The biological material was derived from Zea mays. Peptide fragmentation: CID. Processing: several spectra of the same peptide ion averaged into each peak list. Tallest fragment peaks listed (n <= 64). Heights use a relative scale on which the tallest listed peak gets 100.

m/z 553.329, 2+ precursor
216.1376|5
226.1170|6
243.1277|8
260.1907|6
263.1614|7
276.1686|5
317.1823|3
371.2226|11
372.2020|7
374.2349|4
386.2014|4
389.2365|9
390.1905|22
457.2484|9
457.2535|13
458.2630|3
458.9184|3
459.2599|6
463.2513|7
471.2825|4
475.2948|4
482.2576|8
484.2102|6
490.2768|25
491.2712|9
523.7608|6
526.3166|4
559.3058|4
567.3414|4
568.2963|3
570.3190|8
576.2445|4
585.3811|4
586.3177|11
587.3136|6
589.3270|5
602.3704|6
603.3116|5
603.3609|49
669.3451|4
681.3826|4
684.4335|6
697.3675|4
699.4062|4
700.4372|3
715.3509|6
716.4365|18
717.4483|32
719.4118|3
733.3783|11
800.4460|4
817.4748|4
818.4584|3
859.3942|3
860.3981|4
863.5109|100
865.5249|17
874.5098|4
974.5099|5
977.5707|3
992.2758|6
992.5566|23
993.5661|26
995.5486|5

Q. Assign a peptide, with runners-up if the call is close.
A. LEFLLTELK
Match probability: 99%
Also possible: none in contention

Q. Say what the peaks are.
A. 243.1277 b2, 260.1907 y2, 371.2226 y3-H2O, 372.2020 y3-NH3, 374.2349 FLL internal, 389.2365 y3, 390.1905 b3, 457.2535 LLTE internal, 458.2630 LLTE internal M+1, 490.2768 y4, 586.3177 y5-NH3, 587.3136 y5-NH3 M+1, 603.3609 y5, 699.4062 b6-H2O, 716.4365 y6, 863.5109 y7, 974.5099 y8-H2O, 992.5566 y8, 993.5661 y8 M+1

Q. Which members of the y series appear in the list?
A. y2, y3, y4, y5, y6, y7 and y8.